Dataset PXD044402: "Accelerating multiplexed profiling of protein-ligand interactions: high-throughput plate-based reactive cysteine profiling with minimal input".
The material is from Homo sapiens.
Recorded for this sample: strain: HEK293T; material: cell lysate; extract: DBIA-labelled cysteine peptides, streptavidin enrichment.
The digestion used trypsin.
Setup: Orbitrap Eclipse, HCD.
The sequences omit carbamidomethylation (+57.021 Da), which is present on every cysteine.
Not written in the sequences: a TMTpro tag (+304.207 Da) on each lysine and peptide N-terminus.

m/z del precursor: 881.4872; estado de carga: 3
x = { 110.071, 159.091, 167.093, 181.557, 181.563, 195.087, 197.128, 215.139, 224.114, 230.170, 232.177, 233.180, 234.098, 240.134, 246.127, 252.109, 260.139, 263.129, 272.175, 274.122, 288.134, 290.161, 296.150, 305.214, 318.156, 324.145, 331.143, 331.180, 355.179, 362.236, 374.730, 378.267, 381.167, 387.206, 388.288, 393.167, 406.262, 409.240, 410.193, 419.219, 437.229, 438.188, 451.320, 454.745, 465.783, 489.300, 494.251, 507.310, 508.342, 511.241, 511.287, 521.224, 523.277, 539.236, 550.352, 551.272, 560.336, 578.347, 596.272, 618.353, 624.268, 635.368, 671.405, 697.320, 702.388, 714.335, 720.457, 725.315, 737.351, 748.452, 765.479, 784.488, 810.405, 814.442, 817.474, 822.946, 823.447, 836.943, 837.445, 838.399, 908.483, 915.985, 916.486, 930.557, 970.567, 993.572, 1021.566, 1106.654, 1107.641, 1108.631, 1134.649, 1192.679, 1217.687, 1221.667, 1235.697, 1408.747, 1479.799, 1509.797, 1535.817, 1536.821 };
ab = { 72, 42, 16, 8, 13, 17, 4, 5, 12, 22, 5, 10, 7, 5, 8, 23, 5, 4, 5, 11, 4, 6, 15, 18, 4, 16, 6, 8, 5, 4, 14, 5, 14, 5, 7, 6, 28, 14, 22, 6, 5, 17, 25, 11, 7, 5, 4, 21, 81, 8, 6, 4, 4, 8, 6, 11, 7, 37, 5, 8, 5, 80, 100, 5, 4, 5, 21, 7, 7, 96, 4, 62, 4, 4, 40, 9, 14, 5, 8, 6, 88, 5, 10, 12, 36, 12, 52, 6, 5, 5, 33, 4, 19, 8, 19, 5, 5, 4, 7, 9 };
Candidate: TTAGLCLLTWGGHWLYGK
Conf.: 0.99
Other candidates: none close
Mods: only the fixed ones
Chemical formula: C111[13C]14H190N26[15N]4O30S
Theoretical neutral mass: 2641.4336 Da
Precursor mass error: +2.3 ppm
Explained intensity: 73%
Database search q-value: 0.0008
Protein: Acylglycerol kinase, mitochondrial (AGK, Q53H12)
Residues: 15-32
Precursor neutral mass: 2641.440 Da
Fragment annotation: y1 = 451.320 | y2 = 508.342 | y3 = 671.405 | y4 = 784.488 | y5 = 970.567 | y8 = 1221.667 | b1 = 406.262 | b2 = 507.310 | b3 = 578.347 | b4 = 635.368 | b5 = 748.452 | b6 = 908.483 | b7 = 1021.566 | b8 = 1134.649 | b9 = 1235.697 | b12 = 1535.817 | b13^2 = 836.943 | b2-18 = 489.300 | b3-18 = 560.336 | b9-18 = 1217.687 | a1 = 378.267 | a3 = 550.352 | a5 = 720.457 | a7 = 993.572 | a8 = 1106.654 | internal GH-28 = 167.093 | internal GH = 195.087 | internal LT-18 = 197.128 | internal LT = 215.139 | internal LC-28 = 246.127 | internal GGH = 252.109 | internal TW-28 = 260.139 | internal LC = 274.122 | internal TW = 288.134 | internal HW-28 = 296.150 | internal HW = 324.145 | internal GLC = 331.143 | internal GHW = 381.167 | internal LCL = 387.206 | internal HWL = 437.229 | internal WGGH = 438.188 | internal GHWL = 494.251 | Imm-H = 110.071 | Imm-W = 159.091 | cleaved tag = 305.214 | b13^2+i = 837.445 | b12+i = 1536.821